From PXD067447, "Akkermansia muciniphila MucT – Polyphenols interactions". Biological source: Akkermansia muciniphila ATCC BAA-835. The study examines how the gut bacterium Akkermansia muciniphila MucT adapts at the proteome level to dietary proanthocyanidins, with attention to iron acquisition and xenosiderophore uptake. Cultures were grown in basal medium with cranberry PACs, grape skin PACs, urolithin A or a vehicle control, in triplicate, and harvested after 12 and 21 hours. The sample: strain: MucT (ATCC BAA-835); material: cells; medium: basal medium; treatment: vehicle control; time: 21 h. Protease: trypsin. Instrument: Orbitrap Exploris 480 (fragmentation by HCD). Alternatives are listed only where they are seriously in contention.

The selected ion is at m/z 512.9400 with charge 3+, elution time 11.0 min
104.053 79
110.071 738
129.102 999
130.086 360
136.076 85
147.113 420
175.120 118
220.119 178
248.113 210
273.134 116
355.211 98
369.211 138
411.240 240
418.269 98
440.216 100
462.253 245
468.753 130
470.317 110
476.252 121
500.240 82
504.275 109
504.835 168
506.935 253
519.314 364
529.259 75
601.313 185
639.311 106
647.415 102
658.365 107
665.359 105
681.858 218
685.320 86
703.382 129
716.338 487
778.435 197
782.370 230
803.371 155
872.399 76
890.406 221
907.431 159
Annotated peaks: 147.113 y1; 418.269 y4; 519.314 y5; 647.415 y6; 411.240 y8(2+); 468.753 y9(2+); 703.382 y13(2+); 601.313 b5; 716.338 b6; 803.371 b7; 890.406 b8; 639.311 b12(2+); 129.102 y1-H2O; 130.086 y1-NH3; 369.211 b3-H2O; 872.399 b8-H2O; 506.935 prec-H2O(3+); 104.053 imm(M)
Candidate: MVRVDDSSKTTGLK
Conf.: 0.99
Formula: C63H113N19O23S | Matched intensity: 55% | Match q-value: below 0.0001 | From protein: Verru_Chthon cassette protein A (Amuc_0172, B2ULX2) | Residues: 196-209 | Organism: Akkermansia muciniphila | Order taken from the database: V2-D5, T11-G12